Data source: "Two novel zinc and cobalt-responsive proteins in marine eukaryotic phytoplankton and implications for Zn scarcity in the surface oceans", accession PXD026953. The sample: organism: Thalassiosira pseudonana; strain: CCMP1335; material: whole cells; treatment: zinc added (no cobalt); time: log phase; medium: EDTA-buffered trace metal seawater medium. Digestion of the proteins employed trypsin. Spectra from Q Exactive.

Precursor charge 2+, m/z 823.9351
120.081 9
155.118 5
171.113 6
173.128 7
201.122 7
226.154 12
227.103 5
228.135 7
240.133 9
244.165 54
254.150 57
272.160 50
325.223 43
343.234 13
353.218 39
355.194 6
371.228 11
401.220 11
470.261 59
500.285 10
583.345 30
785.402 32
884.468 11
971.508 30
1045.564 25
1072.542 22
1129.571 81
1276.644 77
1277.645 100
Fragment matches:
120.081: Imm-F
171.113: b(2)
173.128: internal TV-CO
201.122: internal TV
226.154: y(2)-H2O
227.103: internal PE
244.165: y(2)
254.150: b(3)-H2O
272.160: b(3)
343.234: a(4)
353.218: b(4)-H2O
355.194: y(3)-H2O
371.228: b(4)
470.261: y(4)
500.285: b(5)-H2O
583.345: y(5)
785.402: y(7)
884.468: y(8)
971.508: y(9)
1072.542: y(10)
1129.571: y(11)
1276.644: y(12)
1277.645: y(12) 13C
Assignment: LGTVFGTSVSDLPEPK (confidence 99%)
Elemental formula: C74H119N17O25
Calculated monoisotopic mass: 1645.8563 Da
Error: -0.4 ppm
Backbone bonds with an ion: 11 of 15
Measured neutral mass: 1645.856 Da
Residues whose order the peaks leave open: L1-G2, S10-D11, P13-E14, P15-K16